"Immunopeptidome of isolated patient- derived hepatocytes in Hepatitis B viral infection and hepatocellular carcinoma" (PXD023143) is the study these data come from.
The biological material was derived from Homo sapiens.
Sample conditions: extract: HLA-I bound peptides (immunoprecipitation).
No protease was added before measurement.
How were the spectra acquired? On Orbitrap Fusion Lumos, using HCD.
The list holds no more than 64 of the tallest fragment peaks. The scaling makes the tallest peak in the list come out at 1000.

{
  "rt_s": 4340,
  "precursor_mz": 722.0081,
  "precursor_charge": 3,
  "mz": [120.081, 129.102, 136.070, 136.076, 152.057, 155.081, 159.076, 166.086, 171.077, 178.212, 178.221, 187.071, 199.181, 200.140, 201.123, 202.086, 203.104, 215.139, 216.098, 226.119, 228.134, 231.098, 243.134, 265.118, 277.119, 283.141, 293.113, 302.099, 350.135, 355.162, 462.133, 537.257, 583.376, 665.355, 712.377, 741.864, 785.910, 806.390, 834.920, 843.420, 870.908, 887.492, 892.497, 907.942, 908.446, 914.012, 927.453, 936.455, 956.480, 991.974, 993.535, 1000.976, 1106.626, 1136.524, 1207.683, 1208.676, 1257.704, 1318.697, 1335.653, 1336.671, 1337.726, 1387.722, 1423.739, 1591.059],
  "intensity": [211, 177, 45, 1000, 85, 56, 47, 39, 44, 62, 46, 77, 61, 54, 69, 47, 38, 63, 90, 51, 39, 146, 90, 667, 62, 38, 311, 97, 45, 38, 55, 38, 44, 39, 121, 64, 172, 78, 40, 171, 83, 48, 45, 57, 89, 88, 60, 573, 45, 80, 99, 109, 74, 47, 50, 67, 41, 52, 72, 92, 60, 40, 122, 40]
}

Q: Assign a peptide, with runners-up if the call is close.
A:
- YEGEDFSETLTRAKFEEL, probability 99%

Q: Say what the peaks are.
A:
mz,ion
136.076,immonium Y
265.118,a2
936.455,y16^2+
293.113,b2
120.081,immonium F
785.910,y13^2+
843.420,y14^2+
231.098,int ET
1423.739,y12
712.377,y12^2+
1000.976,y17^2+
993.535,y8
302.099,int GED
243.134,y2-H2O
908.446,y15^2+ M+1
991.974,y17-H2O^2+
187.071,int EG
1106.626,y9
215.139,int TL
277.119,int FE
927.453,y16-H2O^2+
907.942,y15^2+
200.140,int AK
1318.697,y11-H2O
1207.683,y10
159.076,int EG-CO
892.497,y7
350.135,b3
834.920,y14-NH3^2+
665.355,y5
203.104,int ET-CO
537.257,y4